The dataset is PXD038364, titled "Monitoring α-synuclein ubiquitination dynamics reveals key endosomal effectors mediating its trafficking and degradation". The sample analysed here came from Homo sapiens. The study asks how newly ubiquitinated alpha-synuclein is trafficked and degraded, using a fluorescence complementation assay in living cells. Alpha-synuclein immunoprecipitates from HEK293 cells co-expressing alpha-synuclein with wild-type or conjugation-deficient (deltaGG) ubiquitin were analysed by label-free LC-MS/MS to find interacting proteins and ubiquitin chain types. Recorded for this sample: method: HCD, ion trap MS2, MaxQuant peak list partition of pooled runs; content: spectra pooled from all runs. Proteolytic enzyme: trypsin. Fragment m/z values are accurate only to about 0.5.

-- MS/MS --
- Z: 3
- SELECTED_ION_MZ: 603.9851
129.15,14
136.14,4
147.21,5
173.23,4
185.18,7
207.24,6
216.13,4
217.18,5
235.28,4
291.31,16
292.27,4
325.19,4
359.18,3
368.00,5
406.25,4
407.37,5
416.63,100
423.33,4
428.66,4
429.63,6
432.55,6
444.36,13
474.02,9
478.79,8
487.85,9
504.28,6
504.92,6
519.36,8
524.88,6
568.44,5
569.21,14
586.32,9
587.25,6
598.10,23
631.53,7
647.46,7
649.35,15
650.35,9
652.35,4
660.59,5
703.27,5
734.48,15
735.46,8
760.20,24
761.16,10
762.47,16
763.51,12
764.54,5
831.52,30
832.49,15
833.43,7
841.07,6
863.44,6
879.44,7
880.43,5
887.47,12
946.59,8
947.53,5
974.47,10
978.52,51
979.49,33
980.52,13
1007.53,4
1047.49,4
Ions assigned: y1 147.21 | y8 863.44 | y9 978.52 | y15^2+ 841.07 | b3 406.25 | b7^2+ 416.63 | b8^2+ 474.02 | b11^2+ 647.46 | y1-H2O 129.15 | precursor-H2O^3+ 598.10 | y9 M+1 979.49
Sequence: EEM(+15.99)KALNDKFASLIGK
Conf.: 0.70
Alternatives: none